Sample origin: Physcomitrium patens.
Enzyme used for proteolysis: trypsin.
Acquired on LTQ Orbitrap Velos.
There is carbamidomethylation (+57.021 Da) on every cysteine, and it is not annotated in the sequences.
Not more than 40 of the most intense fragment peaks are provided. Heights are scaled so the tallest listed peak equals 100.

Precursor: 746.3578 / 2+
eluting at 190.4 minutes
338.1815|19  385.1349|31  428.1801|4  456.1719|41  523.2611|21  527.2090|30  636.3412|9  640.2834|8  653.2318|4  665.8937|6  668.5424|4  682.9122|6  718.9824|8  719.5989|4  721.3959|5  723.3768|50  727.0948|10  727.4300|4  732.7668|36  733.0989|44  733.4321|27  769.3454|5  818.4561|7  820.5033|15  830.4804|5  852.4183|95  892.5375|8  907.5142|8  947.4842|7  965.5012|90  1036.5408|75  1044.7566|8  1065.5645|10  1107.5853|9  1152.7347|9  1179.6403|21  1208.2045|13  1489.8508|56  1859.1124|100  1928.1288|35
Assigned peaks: 338.1815 y2 +YR | 523.2611 y4 +GQ | 636.3412 y5 +I | 723.3768 y6 +S | 852.4183 y7 +E | 965.5012 y8 +L | 1036.5408 y9 +A | 1107.5853 y10 +A | 385.1349 b4 | 456.1719 b5 +A | 527.2090 b6 +A | 947.4842 y8-H2O | 428.1801 a5
Proposed sequence: (pyro)-QGTDAALESIGQYR
Match confidence: 0.99
Modifications: cyclisation to pyroglutamate on the N-terminus
Chemical formula: C63H98N18O24
Calculated mass: 1490.7001 Da
Intensity explained: 51%
Bond coverage: 8 of 13
From protein: Uncharacterized protein (LOC112284879, A9SG80)
Residues: 18-31
Protein's organism: Physcomitrium patens
Neutral mass: 1490.701 Da